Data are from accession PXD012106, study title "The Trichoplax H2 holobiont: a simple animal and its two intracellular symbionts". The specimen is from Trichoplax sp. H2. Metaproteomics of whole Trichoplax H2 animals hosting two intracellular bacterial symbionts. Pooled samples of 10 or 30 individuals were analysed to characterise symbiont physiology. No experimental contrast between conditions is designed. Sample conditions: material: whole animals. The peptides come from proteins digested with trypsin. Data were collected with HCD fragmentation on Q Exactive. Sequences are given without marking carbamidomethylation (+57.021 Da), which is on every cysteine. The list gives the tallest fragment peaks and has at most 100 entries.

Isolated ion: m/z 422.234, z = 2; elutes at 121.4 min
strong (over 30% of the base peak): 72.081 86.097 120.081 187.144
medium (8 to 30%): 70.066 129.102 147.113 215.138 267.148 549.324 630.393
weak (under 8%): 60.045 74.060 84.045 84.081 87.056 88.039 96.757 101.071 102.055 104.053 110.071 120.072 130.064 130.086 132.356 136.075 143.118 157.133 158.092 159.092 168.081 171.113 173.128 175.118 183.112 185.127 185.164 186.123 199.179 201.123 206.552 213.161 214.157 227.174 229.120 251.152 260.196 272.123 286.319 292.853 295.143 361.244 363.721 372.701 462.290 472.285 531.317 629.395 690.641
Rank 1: FFSTTLK
Match probability: 98%
Alternatives: none
Modifications: none
Chemical formula: C41H62N8O11
Calculated monoisotopic mass: 842.4538 Da
Cleavages seen: 5 of 6
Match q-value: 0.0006
Protein: Uncharacterized protein (TRIADDRAFT_63589, B3RK89)
Measured neutral mass: 842.453 Da
Residues whose order the peaks leave open: none
Assigned peaks: 120.081 [immonium F]; 86.097 [immonium L/I]; 187.144 [int. TL-CO]; 267.148 [a2]; 129.102 [y1-H2O]; 549.324 [y5]; 147.113 [y1]; 215.138 [int. TL]; 84.081 [immonium K-NH3]; 531.317 [y5-H2O]; 60.045 [immonium S]; 74.060 [immonium T]; 130.086 [y1-NH3]; 260.196 [y2]; 361.244 [y3]; 462.290 [y4]; 295.143 [b2]